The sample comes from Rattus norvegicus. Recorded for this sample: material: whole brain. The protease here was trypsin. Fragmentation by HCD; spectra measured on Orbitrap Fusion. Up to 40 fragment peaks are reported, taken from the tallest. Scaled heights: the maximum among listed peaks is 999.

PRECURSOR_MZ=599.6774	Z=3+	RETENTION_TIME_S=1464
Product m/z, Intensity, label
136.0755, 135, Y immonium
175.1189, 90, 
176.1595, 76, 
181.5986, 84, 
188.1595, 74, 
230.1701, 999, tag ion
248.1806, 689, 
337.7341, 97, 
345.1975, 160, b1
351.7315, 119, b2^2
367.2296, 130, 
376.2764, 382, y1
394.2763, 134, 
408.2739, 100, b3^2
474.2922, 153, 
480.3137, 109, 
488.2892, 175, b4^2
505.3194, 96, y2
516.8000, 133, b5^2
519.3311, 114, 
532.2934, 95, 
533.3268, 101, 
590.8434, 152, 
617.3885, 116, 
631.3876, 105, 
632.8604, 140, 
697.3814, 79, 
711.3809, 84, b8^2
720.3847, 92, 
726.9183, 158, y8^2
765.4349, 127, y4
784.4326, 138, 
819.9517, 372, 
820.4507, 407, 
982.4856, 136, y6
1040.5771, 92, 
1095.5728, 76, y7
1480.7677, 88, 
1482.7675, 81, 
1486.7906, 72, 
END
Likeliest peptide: (+229.16)-DK(+229.16)LC(+57.02)GPYEK(+229.16)
Conf.: 0.99
Not ruled out: none close
Calculated monoisotopic mass: 1796.0111 Da
Precursor mass error: -0.4 ppm
Matched intensity: 43%
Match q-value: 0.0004
Residues the ladder does not order: P6-Y7